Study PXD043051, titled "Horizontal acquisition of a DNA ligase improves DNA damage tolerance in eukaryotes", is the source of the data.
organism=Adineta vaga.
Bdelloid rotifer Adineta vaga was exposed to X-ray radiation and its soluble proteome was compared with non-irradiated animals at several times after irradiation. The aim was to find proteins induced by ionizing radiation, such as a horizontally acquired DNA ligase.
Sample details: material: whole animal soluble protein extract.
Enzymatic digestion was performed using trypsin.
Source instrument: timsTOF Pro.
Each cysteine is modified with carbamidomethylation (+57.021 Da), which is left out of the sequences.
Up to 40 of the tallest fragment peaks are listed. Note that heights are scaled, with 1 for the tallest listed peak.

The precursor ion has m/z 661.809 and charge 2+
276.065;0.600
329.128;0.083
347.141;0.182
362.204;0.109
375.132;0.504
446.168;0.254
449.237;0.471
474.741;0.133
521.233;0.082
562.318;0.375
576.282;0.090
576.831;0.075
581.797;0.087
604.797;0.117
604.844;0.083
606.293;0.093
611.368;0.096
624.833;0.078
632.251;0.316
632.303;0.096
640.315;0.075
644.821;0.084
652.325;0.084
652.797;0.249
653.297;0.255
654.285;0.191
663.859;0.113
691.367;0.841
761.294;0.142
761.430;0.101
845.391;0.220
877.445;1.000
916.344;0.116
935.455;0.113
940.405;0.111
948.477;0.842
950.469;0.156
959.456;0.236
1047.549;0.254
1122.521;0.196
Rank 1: CDVAWELSSGAK [0.99]
Modified residues: only the fixed ones; Formula: C56H87N15O20S; Theoretical neutral mass: 1321.5973 Da; Matched intensity: 71%; Cleavages seen: 8 of 11; Precursor neutral mass: 1321.603 Da; Residues whose order the peaks leave open: S9-K12
Peak assignments:
276.065	b2
347.141	a3
362.204	y4
375.132	b3
446.168	b4
449.237	y5
474.741	y9²⁺
562.318	y6
581.797	y11²⁺
632.251	b5
652.797	precursor-H2O²⁺
653.297	precursor-NH3²⁺
691.367	y7
761.294	b6
877.445	y8
948.477	y9
1047.549	y10